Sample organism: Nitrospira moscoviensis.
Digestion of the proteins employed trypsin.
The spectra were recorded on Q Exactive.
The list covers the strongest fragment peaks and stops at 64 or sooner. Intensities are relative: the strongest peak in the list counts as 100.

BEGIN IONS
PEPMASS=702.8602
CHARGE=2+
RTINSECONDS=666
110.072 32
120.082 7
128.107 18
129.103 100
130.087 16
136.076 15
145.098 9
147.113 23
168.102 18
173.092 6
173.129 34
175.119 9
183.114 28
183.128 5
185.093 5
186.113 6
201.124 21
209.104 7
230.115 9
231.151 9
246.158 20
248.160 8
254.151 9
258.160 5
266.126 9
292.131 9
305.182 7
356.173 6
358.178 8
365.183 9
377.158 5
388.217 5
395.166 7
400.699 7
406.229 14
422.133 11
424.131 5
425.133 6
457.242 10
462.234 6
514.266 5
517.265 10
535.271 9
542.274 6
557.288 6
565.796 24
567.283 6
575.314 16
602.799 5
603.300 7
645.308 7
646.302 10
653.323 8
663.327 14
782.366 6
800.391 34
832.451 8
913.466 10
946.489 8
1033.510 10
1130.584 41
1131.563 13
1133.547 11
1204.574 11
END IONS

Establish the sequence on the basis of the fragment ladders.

In neutral form, the 2+ precursor at m/z 702.8602 has a mass of 1403.706 Da.

In the y series, reading runs from the C-terminus and begins at water plus a proton (19.018):
y1 147.113: +128.095 = K
y2 248.160: +101.047 = T
y3 305.182: +57.022 = G
y4 406.229: +101.047 = T
y5 535.271: +129.042 = E
y6 663.327: +128.056 = Q
y7 800.391: +137.064 = H
y8 913.466: +113.075 = L/I
y10 1133.547: +220.081 = a gap, perhaps G + Y
y11 1204.574: +71.027 = A
Delta mass, final y ion to intact peptide (MH+): 200.14 = residues left unassigned

Putting the steps together: <200.14>A<220.081>LHQETGTK. This is not a full sequence. L = Leu or Ile.

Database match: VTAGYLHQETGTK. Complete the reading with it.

VT weighs 200.116, for the gap of 200.14.
GY weighs 220.085, for the gap of 220.081.
Calculated mass 1403.704 Da; observed 1403.706 Da.

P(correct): 0.99
Labelled peaks:
110.072,imm. H
129.103,y1-18
130.087,y1-17
136.076,imm. Y
145.098,internal TA-28
147.113,y1
173.092,internal TA
173.129,a2
183.114,b2-18
201.124,b2
230.115,internal TAG
248.160,y2
254.151,b3-18
266.126,internal HQ
292.131,internal AGY
305.182,y3
377.158,internal HQE-18
388.217,y4-18
395.166,internal HQE
400.699,y7(2+)
406.229,y4
457.242,y8(2+)
517.265,y5-18
535.271,y5
542.274,internal YLHQ
567.283,y10(2+)
602.799,y11(2+)
603.300,y11(2+) 13C
645.308,y6-18
646.302,y6-17
653.323,y12(2+)
663.327,y6
782.366,y7-18
800.391,y7
913.466,y8
1133.547,y10
1204.574,y11
Another precursor seems to contribute: KFPSNKELSEAR, charge 2, m/z 703.38; its peaks: y1 175.119, y2 246.158, y4 462.234, y5 575.314, y7 832.451, y8 946.489, y10 1130.584